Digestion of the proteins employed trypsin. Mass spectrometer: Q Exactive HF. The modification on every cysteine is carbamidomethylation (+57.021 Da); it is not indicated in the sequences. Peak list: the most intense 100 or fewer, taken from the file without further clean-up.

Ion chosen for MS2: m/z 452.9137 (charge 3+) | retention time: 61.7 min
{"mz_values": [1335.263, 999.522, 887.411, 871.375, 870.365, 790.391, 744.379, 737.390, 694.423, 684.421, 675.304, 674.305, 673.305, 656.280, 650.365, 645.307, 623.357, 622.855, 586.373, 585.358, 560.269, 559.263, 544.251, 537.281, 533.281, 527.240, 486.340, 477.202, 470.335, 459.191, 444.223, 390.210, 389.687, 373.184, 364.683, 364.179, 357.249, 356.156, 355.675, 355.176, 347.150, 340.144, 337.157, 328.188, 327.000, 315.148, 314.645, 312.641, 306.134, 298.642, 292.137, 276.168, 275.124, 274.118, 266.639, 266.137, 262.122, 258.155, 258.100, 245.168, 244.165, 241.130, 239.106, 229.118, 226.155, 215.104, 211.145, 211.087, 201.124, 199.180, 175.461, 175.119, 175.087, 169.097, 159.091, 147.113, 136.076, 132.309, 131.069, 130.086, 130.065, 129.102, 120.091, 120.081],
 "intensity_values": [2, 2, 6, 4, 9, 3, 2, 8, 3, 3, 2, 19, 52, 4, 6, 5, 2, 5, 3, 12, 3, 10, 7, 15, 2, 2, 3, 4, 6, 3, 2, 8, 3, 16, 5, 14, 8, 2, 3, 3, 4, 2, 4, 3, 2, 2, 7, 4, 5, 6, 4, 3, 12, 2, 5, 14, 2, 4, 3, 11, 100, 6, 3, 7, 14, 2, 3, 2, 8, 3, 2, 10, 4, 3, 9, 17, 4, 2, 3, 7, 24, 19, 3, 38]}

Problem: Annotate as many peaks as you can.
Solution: 129.102 is y1-18 | 130.086 is y1-17 | 147.113 is y1 | 159.091 is imm(W) | 201.124 is int DL-28 | 211.145 is int IP | 215.104 is int VD | 226.155 is y2-18 | 229.118 is int DL | 241.130 is b2-17 | 244.165 is y2 | 245.168 is y2 M+1 | 258.155 is b2 | 328.188 is int VDL | 337.157 is b5^2+ | 355.176 is b3-18 | 356.156 is b3-17 | 357.249 is y3 | 373.184 is b3 | 470.335 is y4 | 559.263 is b4 | 560.269 is b4 M+1 | 585.358 is y5 | 645.307 is a5 | 656.280 is b5-17 | 673.305 is b5 | 674.305 is b5 M+1 | 675.304 is b5 M+2 | 684.421 is y6 | 870.365 is b7-17 | 871.375 is b7-17 M+1 | 887.411 is b7

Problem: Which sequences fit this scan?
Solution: TRDWNVDLIPK (almost certain)